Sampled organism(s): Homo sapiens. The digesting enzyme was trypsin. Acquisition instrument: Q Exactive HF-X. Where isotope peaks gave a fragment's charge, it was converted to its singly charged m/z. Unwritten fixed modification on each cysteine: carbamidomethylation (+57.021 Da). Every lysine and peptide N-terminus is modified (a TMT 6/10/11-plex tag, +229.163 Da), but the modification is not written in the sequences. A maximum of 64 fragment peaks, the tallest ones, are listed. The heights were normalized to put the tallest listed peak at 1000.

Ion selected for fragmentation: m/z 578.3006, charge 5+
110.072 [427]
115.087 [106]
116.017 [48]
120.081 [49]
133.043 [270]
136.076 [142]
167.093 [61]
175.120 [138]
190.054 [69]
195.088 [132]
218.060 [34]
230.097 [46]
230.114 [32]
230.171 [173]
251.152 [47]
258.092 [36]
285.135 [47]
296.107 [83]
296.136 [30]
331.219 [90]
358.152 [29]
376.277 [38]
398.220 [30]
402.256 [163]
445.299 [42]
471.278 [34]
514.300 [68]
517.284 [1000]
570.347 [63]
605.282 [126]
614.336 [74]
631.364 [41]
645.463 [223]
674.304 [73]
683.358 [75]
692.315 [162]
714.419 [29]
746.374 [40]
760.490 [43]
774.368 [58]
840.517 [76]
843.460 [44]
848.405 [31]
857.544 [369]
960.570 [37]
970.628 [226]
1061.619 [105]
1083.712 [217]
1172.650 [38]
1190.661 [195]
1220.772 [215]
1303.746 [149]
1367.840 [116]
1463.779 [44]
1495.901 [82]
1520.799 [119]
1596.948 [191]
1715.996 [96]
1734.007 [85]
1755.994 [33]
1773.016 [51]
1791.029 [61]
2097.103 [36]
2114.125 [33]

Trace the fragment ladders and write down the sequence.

The 5+ precursor ion, m/z 578.3006, has neutral mass 2886.467 Da.

y series, C-terminal end first, starting from the mass of water plus a proton (19.018):
y1 175.120: +156.102 = R
y3 645.463: +470.343 = a gap consistent with K(+229.16) + L/I
y4 760.490: +115.027 = D
y5 857.544: +97.054 = P
y6 970.628: +113.084 = L/I
y7 1083.712: +113.084 = L/I
y8 1220.772: +137.060 = H
y9 1367.840: +147.068 = F
y10 1495.901: +128.061 = Q
y11 1596.948: +101.047 = T
y12 1734.007: +137.059 = H
y13 1791.029: +57.022 = G
y15 2114.125: +323.096 = a gap consistent with C(+57.02) + Y
How far from the last y ion to MH+? 773.35 = residues left unassigned

b ladder (N-terminus first), start = proton (1.007):
b1 331.219: +330.212 = T with the terminal +229.16
b2 402.256: +71.037 = A
b3 517.284: +115.028 = D
b4 614.336: +97.052 = P
b5 774.368: +160.032 = C(+57.02)

The steps fix TADPC<323.096>GHTQFHLLPD<470.343>R, where a mass stands for residues that they leave open. Mass does not tell L from I, so L stands for either.

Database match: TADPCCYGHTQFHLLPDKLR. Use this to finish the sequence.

323.096: C[Carbamidomethyl]Y, 323.094 by calculation
470.343: K[TMT6plex]L, 470.342 by calculation
Whole peptide: calculated 2886.467 Da, measured 2886.467.

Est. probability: 99%
Explained peaks: imm H = 110.07 | imm F = 120.08 | imm C(cam) = 133.04 | imm Y = 136.08 | GH-CO internal = 167.09 | y_1+ = 175.12 | GH internal = 195.09 | PC-CO internal = 230.10 | TQ internal = 230.11 | whole tag = 230.17 | HL internal = 251.15 | PC internal = 258.09 | FH internal = 285.14 | GHT internal = 296.14 | b_1+ = 331.22 | YGH internal = 358.15 | FHL internal = 398.22 | b_2+ = 402.26 | b_3+ = 517.28 | PDK internal = 570.35 | b_4+ = 614.34 | y_3+ = 645.46 | a_5+ = 746.37 | y_4+ = 760.49 | b_5+ = 774.37 | y_5-NH3+ = 840.52 | y_5+ = 857.54 | y_6+ = 970.63 | y_7+ = 1083.71 | y_8+ = 1220.77 | y_9+ = 1367.84 | y_10+ = 1495.90 | y_11+ = 1596.95 | y_12-H2O+ = 1716.00 | y_12+ = 1734.01 | y_13-H2O+ = 1773.02 | y_13+ = 1791.03 | y_15-NH3+ = 2097.10 | y_15+ = 2114.13